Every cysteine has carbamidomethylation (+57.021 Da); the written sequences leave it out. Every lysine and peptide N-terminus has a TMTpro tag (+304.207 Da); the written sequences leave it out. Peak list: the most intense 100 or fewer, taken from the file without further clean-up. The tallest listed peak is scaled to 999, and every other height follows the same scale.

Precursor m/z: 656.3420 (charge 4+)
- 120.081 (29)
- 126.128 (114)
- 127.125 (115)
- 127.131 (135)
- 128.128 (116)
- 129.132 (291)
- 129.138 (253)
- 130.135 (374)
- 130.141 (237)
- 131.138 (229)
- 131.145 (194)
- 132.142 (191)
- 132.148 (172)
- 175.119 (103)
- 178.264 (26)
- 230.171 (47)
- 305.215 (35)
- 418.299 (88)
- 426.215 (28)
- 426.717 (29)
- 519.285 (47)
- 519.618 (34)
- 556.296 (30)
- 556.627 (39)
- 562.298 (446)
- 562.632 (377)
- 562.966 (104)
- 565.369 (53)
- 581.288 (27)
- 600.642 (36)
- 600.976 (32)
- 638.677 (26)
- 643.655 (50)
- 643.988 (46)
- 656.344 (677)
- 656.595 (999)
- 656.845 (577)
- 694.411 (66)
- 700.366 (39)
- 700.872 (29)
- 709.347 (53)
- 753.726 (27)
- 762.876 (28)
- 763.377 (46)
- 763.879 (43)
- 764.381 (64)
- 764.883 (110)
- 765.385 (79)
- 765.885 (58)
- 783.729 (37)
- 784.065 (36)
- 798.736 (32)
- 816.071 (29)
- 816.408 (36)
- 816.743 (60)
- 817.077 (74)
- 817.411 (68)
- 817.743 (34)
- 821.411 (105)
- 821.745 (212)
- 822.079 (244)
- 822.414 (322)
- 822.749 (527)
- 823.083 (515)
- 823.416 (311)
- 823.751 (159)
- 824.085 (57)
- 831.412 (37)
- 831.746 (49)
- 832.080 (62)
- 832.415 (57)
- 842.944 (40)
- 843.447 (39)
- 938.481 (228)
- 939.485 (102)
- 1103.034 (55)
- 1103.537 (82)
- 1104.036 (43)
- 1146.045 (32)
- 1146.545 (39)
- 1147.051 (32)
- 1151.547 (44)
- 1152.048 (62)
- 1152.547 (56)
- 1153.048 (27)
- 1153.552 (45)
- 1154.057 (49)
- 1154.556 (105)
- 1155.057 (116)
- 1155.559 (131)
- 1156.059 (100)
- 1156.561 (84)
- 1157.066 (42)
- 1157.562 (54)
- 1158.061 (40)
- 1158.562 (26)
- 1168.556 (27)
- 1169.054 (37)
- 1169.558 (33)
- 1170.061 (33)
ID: LFEEDEREKEQFCVR
Est. probability: 0.99
Not ruled out: none in contention
Elemental formula: C102[13C]14H182N26[15N]4O36S; Mass error: -0.6 ppm; Bonds covered: 11 of 14; Protein's organism: Mus musculus; Measured neutral mass: 2621.339 Da; Order taken from the database: E8-E10, F12-C13
Fragment annotation: 175.119 y1 | 581.288 y4 | 709.347 y5 | 700.366 y8²⁺ | 519.285 y9³⁺ | 842.944 y10²⁺ | 562.298 y10³⁺ | 600.642 y11³⁺ | 643.655 y12³⁺ | 1103.034 y14²⁺ | 418.299 b1 | 565.369 b2 | 694.411 b3 | 938.481 b5 | 638.677 b10³⁺ | 783.729 b13³⁺ | 656.344 precursor⁴⁺ | 120.081 immonium F | 305.215 whole tag | 126.128 tag reporter | 127.125 tag reporter | 127.131 tag reporter | 128.128 tag reporter | 129.132 tag reporter | 129.138 tag reporter | 130.135 tag reporter | 130.141 tag reporter | 131.138 tag reporter | 131.145 tag reporter | 132.142 tag reporter | 132.148 tag reporter | 519.618 y9³⁺ M+1 | 562.632 y10³⁺ M+1 | 562.966 y10³⁺ M+2 | 600.976 y11³⁺ M+1 | 643.988 y12³⁺ M+1 | 656.595 precursor⁴⁺ M+1 | 656.845 precursor⁴⁺ M+2 | 700.872 y8²⁺ M+1 | 784.065 b13³⁺ M+1 | 843.447 y10²⁺ M+1 | 939.485 b5 M+1 | 1103.537 y14²⁺ M+1 | 1104.036 y14²⁺ M+2

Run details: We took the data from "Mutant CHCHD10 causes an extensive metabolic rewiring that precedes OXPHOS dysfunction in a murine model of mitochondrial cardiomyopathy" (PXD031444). The sample material stems from Mus musculus. Conditions of this sample: material: heart. The protein sample was treated with trypsin for digestion. Instrument: Orbitrap Fusion Lumos (fragmentation by HCD).